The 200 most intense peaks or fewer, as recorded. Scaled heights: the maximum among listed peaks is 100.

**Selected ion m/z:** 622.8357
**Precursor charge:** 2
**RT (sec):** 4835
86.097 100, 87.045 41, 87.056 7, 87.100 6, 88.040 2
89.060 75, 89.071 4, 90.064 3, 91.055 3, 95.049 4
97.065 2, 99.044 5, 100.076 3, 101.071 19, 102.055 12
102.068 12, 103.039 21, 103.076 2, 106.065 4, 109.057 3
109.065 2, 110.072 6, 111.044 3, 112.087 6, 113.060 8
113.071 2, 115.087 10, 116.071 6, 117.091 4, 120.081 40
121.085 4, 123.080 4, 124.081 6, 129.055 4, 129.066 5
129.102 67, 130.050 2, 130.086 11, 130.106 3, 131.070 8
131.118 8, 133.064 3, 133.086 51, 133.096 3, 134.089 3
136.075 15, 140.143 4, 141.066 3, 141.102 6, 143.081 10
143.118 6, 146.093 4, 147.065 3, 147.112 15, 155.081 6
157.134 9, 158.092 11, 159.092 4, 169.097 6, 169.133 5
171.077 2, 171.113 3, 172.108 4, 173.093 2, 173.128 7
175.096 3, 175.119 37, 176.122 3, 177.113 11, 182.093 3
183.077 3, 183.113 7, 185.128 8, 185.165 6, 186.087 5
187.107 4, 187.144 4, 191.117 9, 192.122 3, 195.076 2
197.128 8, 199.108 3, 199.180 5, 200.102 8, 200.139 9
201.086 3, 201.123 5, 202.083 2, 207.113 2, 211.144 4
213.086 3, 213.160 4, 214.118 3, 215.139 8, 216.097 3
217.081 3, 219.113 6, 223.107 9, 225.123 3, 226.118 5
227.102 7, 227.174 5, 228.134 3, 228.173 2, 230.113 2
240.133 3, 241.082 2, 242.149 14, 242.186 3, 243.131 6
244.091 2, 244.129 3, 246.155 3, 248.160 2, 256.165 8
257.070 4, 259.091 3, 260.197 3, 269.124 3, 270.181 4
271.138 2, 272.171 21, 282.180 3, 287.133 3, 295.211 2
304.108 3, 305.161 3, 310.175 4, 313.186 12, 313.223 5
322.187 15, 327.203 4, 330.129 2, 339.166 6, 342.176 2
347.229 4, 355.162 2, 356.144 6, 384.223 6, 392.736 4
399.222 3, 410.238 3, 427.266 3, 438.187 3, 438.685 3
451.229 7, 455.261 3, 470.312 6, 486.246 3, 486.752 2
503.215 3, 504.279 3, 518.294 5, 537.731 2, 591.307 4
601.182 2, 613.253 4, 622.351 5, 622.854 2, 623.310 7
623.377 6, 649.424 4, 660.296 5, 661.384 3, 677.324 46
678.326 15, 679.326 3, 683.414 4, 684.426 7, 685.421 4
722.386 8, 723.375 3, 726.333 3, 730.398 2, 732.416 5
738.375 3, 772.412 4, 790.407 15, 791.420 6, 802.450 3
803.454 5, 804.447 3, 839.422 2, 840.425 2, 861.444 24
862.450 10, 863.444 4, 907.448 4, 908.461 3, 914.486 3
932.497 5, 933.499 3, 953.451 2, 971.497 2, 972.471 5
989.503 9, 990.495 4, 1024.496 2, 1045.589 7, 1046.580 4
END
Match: AALQALPEEFR (prob. 99%)
Chemical formula: C56H89N15O17 | Calculated monoisotopic mass: 1243.6561 Da | Intensity explained: 33% | Cleavages seen: 8 of 10 | Protein: ECF RNA polymerase sigma factor SigH (sigH, A0QTP2) | Location: 140-150 | Precursor neutral mass: 1243.657 Da
Fragment annotation: 175.12 y1; 322.19 y2; 451.23 y3; 677.32 y5; 339.17 y5 2+; 790.41 y6; 861.44 y7; 989.50 y8; 143.08 b2; 256.17 b3; 384.22 b4; 455.26 b5; 158.09 y1-NH3; 305.16 y2-NH3; 660.30 y5-NH3; 971.50 y8-H2O; 972.47 y8-NH3; 486.25 y8-H2O 2+; 115.09 a2; 228.17 a3; 427.27 a5; 282.18 internal ALP; 313.19 internal ALQ; 356.14 internal PEE; 410.24 internal QALP; 503.22 internal PEEF; 86.10 Imm-L/I; 101.07 Imm-Q; 102.06 Imm-E; 112.09 Imm-R-NH3; 120.08 Imm-F; 87.10 Imm-L/I isotope; 121.09 Imm-F isotope; 176.12 y1 isotope; 486.75 y8-H2O 2+ isotope; 678.33 y5 isotope; 679.33 y5 2nd isotope; 862.45 y7 isotope
Probable co-eluting peptide: AKLEAAGASVTVK, 2+, precursor 622.86. Ions: 147.11 y1; 200.14 b2; 313.22 b3; 347.23 y3; 661.38 y7; 932.50 y10; 1045.59 y11

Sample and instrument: The origin of the sample is Mycolicibacterium smegmatis MC2 155. The sample: strain: MC2155; treatment: anti-FLAG co-immunoprecipitation. The proteins underwent trypsin digestion. The mass spectrometer used for acquisition was Q Exactive.